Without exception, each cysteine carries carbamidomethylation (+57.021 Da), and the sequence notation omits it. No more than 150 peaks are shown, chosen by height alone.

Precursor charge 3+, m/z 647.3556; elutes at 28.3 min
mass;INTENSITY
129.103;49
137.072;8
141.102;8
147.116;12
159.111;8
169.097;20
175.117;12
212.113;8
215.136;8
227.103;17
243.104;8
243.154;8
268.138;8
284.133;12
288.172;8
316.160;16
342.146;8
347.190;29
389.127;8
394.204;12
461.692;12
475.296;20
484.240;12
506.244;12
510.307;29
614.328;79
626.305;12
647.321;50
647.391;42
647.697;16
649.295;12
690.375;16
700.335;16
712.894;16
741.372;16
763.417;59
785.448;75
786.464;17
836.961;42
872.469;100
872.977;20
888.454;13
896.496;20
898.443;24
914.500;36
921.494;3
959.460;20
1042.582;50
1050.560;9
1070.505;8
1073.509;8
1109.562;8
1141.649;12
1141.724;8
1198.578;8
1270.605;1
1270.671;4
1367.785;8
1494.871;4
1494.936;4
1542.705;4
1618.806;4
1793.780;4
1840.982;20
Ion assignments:
347.190 → y3+ +AEK
475.296 → y4+ +K
785.448 → y7+ +PNV
914.500 → y8+ +E
1042.582 → y9+ +K
1141.649 → y10+ +V
712.894 → y13++ +GPE
763.417 → y14++ +T
836.961 → y15++ +F
872.469 → y16++ +A
1840.982 → y17+ +P
614.328 → y17+++
129.103 → y1-H2O+
896.496 → y8-H2O+
888.454 → b17-H2O++
141.102 → int PA-CO
169.097 → int PA
227.103 → int PE
510.307 → int PNVKA
872.977 → y16++ 13C
Top hit: VPAFTGPEVKEPNVKAEK
Estimated probability: 99%
Other possibilities: none
Modified residues: none; Elemental formula: C88H142N22O27; Matched intensity: 58%; Cleavages seen: 11 of 17; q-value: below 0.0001; Order not fixed by the main ion series: G6-E8, P12-V14, A16-K18

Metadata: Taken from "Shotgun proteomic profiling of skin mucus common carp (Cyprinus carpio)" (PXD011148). The sample comes from Cyprinus carpio. Peptides were produced with trypsin as the protease. MS instrument: TripleTOF 5600.